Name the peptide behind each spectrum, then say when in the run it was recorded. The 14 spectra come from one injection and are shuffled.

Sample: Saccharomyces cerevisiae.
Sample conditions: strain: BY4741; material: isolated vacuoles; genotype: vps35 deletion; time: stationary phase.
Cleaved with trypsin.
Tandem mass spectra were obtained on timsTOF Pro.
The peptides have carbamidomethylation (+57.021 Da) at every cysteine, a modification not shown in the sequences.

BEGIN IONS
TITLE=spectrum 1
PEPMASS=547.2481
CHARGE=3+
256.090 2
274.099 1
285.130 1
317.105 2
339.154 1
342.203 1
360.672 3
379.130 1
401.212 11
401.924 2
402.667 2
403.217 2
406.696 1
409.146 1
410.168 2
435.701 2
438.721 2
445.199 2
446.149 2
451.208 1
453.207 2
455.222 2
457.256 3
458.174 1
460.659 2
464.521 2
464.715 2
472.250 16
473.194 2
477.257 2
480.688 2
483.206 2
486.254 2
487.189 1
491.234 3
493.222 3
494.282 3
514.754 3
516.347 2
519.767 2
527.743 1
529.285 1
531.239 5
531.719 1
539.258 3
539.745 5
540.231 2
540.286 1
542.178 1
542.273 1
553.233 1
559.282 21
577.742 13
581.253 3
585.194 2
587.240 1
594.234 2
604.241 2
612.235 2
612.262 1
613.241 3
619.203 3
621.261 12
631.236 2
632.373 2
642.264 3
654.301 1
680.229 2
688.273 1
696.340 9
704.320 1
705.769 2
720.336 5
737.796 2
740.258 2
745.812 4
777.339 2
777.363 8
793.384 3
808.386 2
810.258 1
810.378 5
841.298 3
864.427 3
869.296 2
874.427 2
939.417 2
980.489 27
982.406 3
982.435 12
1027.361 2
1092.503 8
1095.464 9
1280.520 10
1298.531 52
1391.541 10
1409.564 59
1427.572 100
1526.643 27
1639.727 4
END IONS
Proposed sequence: IVEGSGDGDNHSAPER
Confidence in the match: 99%
What each peak is: 342.203 [b3]; 401.212 [y3]; 455.222 [y4-NH3]; 472.250 [y4]; 483.206 [y9-NH3(2+)]; 486.254 [b5]; 540.231 [y10-H2O(2+)]; 559.282 [y5]; 577.742 [y11(2+)]; 621.261 [y12(2+)]; 696.340 [y6]; 810.378 [y7]; 982.435 [y9]; 1280.520 [y13-H2O]; 1298.531 [y13]; 1409.564 [y14-H2O]; 1427.572 [y14]; 1526.643 [y15]; 1639.727 [parent]
Recorded at 6.7 min

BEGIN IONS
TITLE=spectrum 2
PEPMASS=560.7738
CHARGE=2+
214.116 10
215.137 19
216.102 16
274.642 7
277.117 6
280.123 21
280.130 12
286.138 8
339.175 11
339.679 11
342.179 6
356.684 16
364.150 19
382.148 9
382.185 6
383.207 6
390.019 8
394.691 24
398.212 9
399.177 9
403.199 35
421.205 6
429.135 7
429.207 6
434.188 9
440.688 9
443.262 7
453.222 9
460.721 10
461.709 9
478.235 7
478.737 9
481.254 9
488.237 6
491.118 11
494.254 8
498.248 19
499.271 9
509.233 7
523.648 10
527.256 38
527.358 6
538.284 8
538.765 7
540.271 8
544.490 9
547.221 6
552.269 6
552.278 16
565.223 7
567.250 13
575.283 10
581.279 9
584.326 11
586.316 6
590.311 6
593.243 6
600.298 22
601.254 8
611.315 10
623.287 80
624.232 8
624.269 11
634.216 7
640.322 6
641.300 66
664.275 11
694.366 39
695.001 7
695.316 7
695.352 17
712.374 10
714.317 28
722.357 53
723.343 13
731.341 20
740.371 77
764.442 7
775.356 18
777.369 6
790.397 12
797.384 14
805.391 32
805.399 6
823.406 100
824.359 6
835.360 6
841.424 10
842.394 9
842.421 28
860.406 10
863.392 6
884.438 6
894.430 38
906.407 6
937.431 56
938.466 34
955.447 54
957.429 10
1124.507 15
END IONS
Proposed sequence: EIFHNVTNF
Confidence in the match: 99%
What each peak is: 215.137 [a2]; 280.130 [y2]; 364.150 [y3-NH3]; 399.177 [FHN internal]; 429.207 [NVTN internal]; 478.235 [b8(2+)]; 527.256 [b4]; 552.269 [parent-NH3(2+)]; 623.287 [b5-H2O]; 624.269 [b5-NH3]; 641.300 [b5]; 712.374 [a6]; 714.317 [y6-NH3]; 722.357 [b6-H2O]; 723.343 [b6-NH3]; 731.341 [y6]; 740.371 [b6]; 823.406 [b7-H2O]; 841.424 [b7]; 860.406 [y7-H2O]; 955.447 [b8]
Recorded at 17.2 min

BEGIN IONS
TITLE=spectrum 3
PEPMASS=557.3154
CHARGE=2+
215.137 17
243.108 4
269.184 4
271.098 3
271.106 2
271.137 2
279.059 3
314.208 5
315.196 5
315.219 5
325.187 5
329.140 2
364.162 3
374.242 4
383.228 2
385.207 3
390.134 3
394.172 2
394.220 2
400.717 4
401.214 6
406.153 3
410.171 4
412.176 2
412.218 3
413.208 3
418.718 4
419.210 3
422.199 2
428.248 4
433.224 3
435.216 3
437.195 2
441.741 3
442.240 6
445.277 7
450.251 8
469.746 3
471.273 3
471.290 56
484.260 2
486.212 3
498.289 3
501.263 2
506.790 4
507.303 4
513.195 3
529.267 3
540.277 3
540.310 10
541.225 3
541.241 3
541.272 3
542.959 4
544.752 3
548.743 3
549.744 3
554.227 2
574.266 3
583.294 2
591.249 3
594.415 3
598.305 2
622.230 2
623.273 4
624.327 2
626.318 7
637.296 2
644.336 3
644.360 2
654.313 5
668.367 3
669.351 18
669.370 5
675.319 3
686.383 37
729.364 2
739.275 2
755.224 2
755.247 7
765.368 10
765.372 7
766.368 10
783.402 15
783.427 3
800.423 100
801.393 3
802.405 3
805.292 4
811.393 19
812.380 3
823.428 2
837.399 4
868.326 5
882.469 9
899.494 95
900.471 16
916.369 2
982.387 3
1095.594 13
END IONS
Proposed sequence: TLVNQSPNLK
Confidence in the match: 99%
What each peak is: 215.137 [b2]; 243.108 [NQ internal]; 314.208 [b3]; 325.187 [PNL internal]; 374.242 [y3]; 400.717 [y7(2+)]; 412.218 [SPNL internal]; 428.248 [b4]; 441.741 [y8-NH3(2+)]; 450.251 [y8(2+)]; 471.290 [y4]; 498.289 [y9-NH3(2+)]; 506.790 [y9(2+)]; 540.310 [y5-H2O]; 626.318 [b6-NH3]; 668.367 [y6-H2O]; 669.351 [y6-NH3]; 686.383 [y6]; 783.402 [y7-NH3]; 800.423 [y7]; 837.399 [b8-NH3]; 882.469 [y8-NH3]; 899.494 [y8]
Recorded at 10.9 min

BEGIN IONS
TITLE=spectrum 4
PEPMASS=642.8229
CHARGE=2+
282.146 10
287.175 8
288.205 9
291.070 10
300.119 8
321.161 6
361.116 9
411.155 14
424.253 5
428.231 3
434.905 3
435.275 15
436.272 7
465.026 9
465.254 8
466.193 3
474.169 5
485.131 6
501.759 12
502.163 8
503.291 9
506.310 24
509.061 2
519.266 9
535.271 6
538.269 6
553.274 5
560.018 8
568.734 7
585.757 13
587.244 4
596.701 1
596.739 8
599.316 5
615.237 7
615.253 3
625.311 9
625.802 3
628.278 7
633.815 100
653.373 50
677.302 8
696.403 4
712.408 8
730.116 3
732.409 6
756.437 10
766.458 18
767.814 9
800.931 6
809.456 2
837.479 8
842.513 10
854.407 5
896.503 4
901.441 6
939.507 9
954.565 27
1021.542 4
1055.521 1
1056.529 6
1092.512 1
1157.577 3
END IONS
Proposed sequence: QTCEIFAFLR
Confidence in the match: 99%
What each peak is: 288.205 [y2]; 435.275 [y3]; 502.163 [b4-NH3]; 506.310 [y4]; 519.266 [y8-H2O(2+)]; 615.237 [b5-NH3]; 633.815 [parent-H2O(2+)]; 653.373 [y5]; 766.458 [y6]; 1055.521 [y8]; 1092.512 [b9-H2O]
Recorded at 22.8 min

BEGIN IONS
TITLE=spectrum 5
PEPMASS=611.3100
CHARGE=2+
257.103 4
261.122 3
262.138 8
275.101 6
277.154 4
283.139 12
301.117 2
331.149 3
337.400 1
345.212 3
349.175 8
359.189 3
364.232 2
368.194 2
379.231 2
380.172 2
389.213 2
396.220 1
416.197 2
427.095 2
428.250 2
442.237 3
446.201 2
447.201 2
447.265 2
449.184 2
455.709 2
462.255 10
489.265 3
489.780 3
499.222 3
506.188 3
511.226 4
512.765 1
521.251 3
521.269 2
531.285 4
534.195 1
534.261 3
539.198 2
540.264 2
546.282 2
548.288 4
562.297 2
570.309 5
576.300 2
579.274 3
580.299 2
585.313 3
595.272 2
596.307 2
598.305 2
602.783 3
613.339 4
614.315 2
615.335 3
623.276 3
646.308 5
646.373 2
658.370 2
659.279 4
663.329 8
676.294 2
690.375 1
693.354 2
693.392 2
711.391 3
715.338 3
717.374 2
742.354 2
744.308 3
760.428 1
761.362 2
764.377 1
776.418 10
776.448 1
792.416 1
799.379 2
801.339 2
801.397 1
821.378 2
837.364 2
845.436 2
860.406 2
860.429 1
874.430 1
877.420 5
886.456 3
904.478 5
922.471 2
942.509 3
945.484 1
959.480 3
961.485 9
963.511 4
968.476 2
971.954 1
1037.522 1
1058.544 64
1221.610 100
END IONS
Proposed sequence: YPGQISNLSDK
Confidence in the match: 99%
What each peak is: 261.122 [b2]; 262.138 [y2]; 283.139 [PGQ internal]; 349.175 [y3]; 396.220 [PGQI internal]; 428.250 [ISNL internal]; 446.201 [b4]; 462.255 [y4]; 521.269 [y10-NH3(2+)]; 576.300 [y5]; 646.308 [b6]; 663.329 [y6]; 742.354 [b7-H2O]; 776.418 [y7]; 886.456 [y8-H2O]; 904.478 [y8]; 961.485 [y9]; 1058.544 [y10]; 1221.610 [parent]
Recorded at 11.6 min

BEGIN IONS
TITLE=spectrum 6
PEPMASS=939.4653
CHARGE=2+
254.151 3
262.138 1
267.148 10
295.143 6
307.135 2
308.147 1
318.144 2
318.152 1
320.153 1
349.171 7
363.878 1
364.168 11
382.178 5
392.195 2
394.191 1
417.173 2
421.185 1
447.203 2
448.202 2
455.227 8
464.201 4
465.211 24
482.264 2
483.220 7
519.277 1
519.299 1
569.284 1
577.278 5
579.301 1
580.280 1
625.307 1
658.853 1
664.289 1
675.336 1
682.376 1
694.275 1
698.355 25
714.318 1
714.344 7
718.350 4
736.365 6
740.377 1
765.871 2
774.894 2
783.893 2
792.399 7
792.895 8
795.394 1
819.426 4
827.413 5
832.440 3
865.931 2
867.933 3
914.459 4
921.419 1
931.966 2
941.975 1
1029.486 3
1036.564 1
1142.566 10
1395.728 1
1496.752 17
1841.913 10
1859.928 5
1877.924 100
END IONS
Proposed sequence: FFSTPGVIDSLHLDSDK
Confidence in the match: 99%
What each peak is: 254.151 [PGV internal]; 262.138 [y2]; 267.148 [a2]; 295.143 [b2]; 349.171 [y3]; 364.168 [b3-H2O]; 382.178 [b3]; 455.227 [a4]; 464.201 [y4]; 465.211 [b4-H2O]; 483.220 [b4]; 577.278 [y5]; 580.280 [b5]; 698.355 [y13(2+)]; 714.344 [y6]; 718.350 [b7-H2O]; 736.365 [b7]; 740.377 [y14-NH3(2+)]; 783.893 [y15-NH3(2+)]; 792.399 [y15(2+)]; 792.895 [y15(2+) iso1]; 827.413 [y7]; 865.931 [y16(2+)]; 914.459 [y8]; 1029.486 [y9]; 1142.566 [y10]; 1395.728 [y13]; 1496.752 [y14]; 1877.924 [parent]
Recorded at 20.4 min

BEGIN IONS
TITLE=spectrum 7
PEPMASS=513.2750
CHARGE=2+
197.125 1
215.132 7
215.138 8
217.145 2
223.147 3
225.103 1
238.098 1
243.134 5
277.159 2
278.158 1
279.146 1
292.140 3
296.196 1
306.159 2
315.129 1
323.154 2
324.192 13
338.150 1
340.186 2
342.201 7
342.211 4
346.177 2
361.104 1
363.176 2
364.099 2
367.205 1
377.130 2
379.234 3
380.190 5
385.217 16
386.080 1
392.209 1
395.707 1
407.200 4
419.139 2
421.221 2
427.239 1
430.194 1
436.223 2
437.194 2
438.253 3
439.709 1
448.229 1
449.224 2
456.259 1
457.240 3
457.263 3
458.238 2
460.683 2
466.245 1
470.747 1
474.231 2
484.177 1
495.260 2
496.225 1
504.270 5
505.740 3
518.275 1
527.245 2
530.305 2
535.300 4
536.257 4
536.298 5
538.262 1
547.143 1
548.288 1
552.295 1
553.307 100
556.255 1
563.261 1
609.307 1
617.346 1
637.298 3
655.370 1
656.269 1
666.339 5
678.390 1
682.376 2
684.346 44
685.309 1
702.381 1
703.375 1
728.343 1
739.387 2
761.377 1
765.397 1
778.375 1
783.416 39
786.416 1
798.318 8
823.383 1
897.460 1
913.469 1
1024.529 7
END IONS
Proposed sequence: EIVMPAHTK
Confidence in the match: 99%
What each peak is: 215.138 [a2]; 243.134 [b2]; 277.159 [y5(2+)]; 324.192 [b3-H2O]; 342.201 [b3]; 367.205 [y3-H2O]; 385.217 [y3]; 392.209 [y7(2+)]; 407.200 [PAHT internal]; 437.194 [MPAH internal]; 456.259 [y4]; 504.270 [parent-H2O(2+)]; 535.300 [y5-H2O]; 553.307 [y5]; 666.339 [y6-H2O]; 684.346 [y6]; 765.397 [y7-H2O]; 783.416 [y7]
Recorded at 9.5 min

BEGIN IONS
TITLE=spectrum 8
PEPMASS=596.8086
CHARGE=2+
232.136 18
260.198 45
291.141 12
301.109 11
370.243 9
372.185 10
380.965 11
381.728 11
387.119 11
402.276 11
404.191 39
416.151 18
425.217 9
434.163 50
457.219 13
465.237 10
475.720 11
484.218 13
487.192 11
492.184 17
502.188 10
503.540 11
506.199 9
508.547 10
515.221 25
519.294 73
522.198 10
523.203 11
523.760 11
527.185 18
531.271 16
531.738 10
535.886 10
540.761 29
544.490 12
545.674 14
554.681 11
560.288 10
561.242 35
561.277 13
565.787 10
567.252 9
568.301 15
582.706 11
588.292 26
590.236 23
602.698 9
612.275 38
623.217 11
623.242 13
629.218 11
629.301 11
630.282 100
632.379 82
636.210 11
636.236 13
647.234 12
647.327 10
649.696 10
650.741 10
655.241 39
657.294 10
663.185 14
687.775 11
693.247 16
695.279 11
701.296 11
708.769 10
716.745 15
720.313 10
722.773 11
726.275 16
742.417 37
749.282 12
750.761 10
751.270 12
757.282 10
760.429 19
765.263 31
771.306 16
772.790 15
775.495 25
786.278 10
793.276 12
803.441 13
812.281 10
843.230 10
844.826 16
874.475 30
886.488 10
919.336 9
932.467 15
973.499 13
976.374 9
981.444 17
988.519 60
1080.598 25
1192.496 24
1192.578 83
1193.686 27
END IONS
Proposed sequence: GFNNQIMQLK
Confidence in the match: 99%
What each peak is: 260.198 [y2]; 291.141 [a3]; 370.243 [y3-H2O]; 416.151 [b4-NH3]; 519.294 [y4]; 561.242 [b5]; 568.301 [y9(2+)]; 588.292 [parent-NH3(2+)]; 632.379 [y5]; 657.294 [b6-NH3]; 760.429 [y6]; 874.475 [y7]; 988.519 [y8]
Recorded at 16.0 min

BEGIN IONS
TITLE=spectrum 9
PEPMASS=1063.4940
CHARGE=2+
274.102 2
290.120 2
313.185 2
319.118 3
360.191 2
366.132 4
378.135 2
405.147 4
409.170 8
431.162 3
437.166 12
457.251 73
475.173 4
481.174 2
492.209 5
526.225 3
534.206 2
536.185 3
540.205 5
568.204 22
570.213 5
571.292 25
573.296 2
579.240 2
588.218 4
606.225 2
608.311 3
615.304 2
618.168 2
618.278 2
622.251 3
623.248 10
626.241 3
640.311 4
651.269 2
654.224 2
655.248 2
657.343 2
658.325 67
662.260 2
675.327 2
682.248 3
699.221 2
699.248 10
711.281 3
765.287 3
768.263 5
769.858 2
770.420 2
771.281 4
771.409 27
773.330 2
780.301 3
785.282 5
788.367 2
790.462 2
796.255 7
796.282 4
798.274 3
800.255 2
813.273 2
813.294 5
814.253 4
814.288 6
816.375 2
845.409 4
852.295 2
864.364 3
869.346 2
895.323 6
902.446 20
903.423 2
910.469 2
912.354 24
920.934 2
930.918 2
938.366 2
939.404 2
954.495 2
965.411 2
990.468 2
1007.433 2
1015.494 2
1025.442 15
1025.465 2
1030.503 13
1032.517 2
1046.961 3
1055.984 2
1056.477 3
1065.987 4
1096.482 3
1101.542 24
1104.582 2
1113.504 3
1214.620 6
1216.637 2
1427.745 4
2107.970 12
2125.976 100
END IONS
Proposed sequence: YSDAMMNVLAQMISNPNAR
Confidence in the match: 99%
What each peak is: 274.102 [SDA internal]; 313.185 [LAQ internal]; 366.132 [b3]; 409.170 [a4]; 437.166 [b4]; 457.251 [y4]; 568.204 [b5]; 571.292 [y5]; 640.311 [y6-H2O]; 657.343 [y12(2+)]; 658.325 [y6]; 699.248 [b6]; 771.409 [y7]; 796.255 [b7-NH3]; 813.294 [b7]; 845.409 [y15(2+)]; 895.323 [b8-NH3]; 902.446 [y8]; 912.354 [b8]; 1007.433 [b9-H2O]; 1025.442 [b9]; 1030.503 [y9]; 1096.482 [b10]; 1101.542 [y10]; 1214.620 [y11]; 1427.745 [y13]; 2125.976 [parent]
Recorded at 26.1 min

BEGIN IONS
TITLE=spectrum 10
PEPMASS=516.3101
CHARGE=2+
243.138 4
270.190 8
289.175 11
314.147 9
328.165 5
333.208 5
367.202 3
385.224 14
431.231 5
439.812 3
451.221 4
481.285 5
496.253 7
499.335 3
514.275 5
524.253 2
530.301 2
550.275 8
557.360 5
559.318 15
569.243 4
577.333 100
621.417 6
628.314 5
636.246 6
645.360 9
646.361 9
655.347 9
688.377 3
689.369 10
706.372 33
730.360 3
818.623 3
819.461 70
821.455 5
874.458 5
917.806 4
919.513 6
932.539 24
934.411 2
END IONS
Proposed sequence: VLLEPFSVK
Confidence in the match: 99%
What each peak is: 289.175 [y5(2+)]; 333.208 [y3]; 559.318 [y5-H2O]; 577.333 [y5]; 688.377 [y6-H2O]; 706.372 [y6]; 819.461 [y7]; 932.539 [y8]
Recorded at 19.6 min

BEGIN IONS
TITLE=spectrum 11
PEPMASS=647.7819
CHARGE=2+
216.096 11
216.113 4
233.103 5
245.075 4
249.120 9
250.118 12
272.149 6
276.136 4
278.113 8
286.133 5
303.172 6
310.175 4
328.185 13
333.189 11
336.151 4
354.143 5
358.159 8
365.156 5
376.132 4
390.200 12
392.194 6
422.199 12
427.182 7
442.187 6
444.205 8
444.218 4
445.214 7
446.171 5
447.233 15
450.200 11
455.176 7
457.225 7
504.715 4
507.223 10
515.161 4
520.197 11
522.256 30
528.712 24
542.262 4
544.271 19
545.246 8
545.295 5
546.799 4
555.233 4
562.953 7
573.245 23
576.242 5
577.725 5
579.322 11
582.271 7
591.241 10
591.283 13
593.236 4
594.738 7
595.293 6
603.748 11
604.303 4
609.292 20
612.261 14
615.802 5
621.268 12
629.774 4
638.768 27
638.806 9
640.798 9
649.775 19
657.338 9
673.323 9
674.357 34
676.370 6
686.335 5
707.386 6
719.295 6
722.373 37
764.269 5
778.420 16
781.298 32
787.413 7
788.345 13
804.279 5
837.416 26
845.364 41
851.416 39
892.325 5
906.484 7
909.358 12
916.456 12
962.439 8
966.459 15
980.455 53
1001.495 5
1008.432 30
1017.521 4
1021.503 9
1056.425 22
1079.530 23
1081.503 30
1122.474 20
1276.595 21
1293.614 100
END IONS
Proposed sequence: ATNYGDESFYK
Confidence in the match: 99%
What each peak is: 310.175 [y2]; 450.200 [b4]; 504.715 [y8(2+)]; 507.223 [b5]; 544.271 [y4]; 603.748 [y10-NH3(2+)]; 612.261 [y10(2+)]; 638.768 [parent-H2O(2+)]; 673.323 [y5]; 788.345 [y6]; 845.364 [y7]; 1008.432 [y8]; 1122.474 [y9]
Recorded at 11.7 min

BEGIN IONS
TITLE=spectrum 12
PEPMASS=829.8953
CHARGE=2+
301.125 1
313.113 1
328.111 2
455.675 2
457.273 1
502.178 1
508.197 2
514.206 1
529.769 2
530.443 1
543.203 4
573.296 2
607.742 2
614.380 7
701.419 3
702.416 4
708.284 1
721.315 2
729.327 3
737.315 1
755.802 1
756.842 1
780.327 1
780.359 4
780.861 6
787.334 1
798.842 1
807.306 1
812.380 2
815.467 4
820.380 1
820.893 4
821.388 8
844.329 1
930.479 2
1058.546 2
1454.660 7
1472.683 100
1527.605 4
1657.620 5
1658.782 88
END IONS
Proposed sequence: VSPDDSQDNSPSLGIK
Confidence in the match: 99%
What each peak is: 328.111 [PDD internal]; 514.206 [b5]; 529.769 [y10(2+)]; 543.203 [PDDSQ internal]; 573.296 [y11(2+)]; 614.380 [y6]; 701.419 [y7]; 780.359 [y15(2+)]; 780.861 [y15(2+) iso1]; 815.467 [y8]; 820.893 [parent-H2O(2+)]; 821.388 [parent-NH3(2+)]; 844.329 [b8]; 930.479 [y9]; 1058.546 [y10]; 1454.660 [y14-H2O]; 1472.683 [y14]; 1658.782 [parent]
Recorded at 12.5 min

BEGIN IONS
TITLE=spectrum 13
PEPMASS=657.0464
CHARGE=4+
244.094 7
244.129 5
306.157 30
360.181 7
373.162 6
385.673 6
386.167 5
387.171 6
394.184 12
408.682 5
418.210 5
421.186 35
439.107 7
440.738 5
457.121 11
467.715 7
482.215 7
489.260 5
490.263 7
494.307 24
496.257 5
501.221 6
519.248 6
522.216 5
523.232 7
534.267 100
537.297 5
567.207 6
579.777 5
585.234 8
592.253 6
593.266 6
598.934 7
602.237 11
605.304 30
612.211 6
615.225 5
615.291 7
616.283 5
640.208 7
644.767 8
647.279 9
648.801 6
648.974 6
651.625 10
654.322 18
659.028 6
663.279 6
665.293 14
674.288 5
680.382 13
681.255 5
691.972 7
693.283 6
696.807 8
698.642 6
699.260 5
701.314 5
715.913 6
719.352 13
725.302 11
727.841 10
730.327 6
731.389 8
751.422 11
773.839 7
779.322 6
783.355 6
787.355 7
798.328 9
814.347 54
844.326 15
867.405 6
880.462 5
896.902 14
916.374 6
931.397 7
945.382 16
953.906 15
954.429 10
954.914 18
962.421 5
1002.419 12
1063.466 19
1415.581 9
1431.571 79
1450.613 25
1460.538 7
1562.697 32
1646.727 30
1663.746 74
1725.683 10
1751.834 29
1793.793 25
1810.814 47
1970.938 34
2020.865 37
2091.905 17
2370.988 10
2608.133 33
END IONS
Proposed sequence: DKNEDNVFTIGSHGYDNNAIDMR
Confidence in the match: 99%
What each peak is: 244.094 [NE internal]; 244.129 [b2]; 306.157 [y2]; 360.181 [y6(2+)]; 408.682 [y7-NH3(2+)]; 421.186 [y3]; 523.232 [b9-H2O(2+)]; 534.267 [y4]; 579.777 [b10-H2O(2+)]; 602.237 [b5]; 605.304 [y5]; 644.767 [y11-NH3(2+)]; 674.288 [b18(3+)]; 696.807 [y12(2+)]; 699.260 [b6-NH3]; 719.352 [y6]; 725.302 [y13(2+)]; 798.328 [b7-NH3]; 896.902 [b16(2+)]; 931.397 [y8-NH3]; 945.382 [b8-NH3]; 953.906 [b17(2+)]; 962.421 [b8]; 1002.419 [b18-NH3(2+)]; 1063.466 [b9]; 1562.697 [y14]; 1646.727 [y15-NH3]; 1663.746 [y15]; 1793.793 [y16-NH3]; 1810.814 [y16]; 2020.865 [b18]; 2091.905 [b19]
Recorded at 16.4 min

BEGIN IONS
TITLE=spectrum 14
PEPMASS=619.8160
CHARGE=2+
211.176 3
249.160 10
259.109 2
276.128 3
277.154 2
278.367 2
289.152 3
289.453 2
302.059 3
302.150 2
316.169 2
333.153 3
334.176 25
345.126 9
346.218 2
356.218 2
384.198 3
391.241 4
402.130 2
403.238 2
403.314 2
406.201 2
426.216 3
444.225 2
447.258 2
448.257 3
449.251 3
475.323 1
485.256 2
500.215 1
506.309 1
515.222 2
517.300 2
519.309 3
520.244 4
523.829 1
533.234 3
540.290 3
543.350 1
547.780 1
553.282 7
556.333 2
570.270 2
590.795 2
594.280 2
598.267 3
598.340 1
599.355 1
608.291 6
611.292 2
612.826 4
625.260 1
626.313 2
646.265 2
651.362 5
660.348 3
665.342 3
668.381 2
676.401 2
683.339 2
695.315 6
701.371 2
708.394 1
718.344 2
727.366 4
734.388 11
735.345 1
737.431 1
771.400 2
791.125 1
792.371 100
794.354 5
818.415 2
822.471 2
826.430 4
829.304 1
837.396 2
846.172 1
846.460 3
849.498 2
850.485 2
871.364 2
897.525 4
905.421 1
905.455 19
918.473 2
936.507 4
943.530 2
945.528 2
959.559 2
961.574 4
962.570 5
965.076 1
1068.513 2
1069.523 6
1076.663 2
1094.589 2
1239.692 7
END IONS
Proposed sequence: GLYLPSCLGMK
Confidence in the match: 99%
What each peak is: 249.160 [LY-CO internal]; 277.154 [LY internal]; 302.150 [LGM internal]; 316.169 [b3-H2O]; 334.176 [b3]; 444.225 [y8-H2O(2+)]; 447.258 [b4]; 448.257 [y4]; 608.291 [y5]; 646.265 [PSCLGM internal]; 695.315 [y6]; 792.371 [y7]; 905.455 [y8]; 1068.513 [y9]
Recorded at 19.4 min